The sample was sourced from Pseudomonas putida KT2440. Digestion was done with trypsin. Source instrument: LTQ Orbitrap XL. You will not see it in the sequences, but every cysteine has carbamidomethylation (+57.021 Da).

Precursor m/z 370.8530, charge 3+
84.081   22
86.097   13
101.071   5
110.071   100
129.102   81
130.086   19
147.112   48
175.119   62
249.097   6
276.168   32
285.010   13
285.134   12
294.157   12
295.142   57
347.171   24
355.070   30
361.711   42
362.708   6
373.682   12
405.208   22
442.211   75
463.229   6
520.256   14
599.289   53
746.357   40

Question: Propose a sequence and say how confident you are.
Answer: AGVHFGHQ(+0.98)TR [firm, 99%]

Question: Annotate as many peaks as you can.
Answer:
a2: 101.071
Imm-H: 110.071
y1: 175.119
y2: 276.168
int HF: 285.134
int GVH: 294.157
y7(3+): 295.142
y9(3+): 347.171
y6(2+): 373.682
y3: 405.208
y7(2+): 442.211
y9(2+): 520.256
y5: 599.289
y6: 746.357